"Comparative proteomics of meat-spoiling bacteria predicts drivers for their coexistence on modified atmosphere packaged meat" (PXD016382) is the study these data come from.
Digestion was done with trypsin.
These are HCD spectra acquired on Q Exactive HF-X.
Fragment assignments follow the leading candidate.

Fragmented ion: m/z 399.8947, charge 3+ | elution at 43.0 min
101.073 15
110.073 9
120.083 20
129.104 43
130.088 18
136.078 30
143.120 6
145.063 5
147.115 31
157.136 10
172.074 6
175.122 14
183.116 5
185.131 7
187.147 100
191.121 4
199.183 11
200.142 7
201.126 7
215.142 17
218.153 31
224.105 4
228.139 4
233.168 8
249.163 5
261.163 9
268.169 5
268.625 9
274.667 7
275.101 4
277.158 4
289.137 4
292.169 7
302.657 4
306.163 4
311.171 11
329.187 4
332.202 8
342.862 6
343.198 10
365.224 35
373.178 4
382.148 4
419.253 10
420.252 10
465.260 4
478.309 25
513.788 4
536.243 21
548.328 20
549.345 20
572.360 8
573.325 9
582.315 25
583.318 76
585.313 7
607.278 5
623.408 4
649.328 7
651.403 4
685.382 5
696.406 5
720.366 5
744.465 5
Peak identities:
mz,ion
120.083,F immonium
129.104,y1-H2O
130.088,y1-NH3
136.078,Y immonium
147.115,y1
183.116,y3++
200.142,y2-H2O
201.126,y2-NH3
218.153,y2
268.625,b4++
292.169,b2
332.202,internal-ALF
365.224,y3
373.178,internal-KED
478.309,y4
536.243,b4
549.345,y5
649.328,b5
720.366,b6
First choice: YKEDIALFAK
Est. probability: 0.99
Precursor mass error: +15.1 ppm | Bonds covered: 7 of 9 | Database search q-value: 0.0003 | Order not shown by the fragments: Y1-K2, E3-D4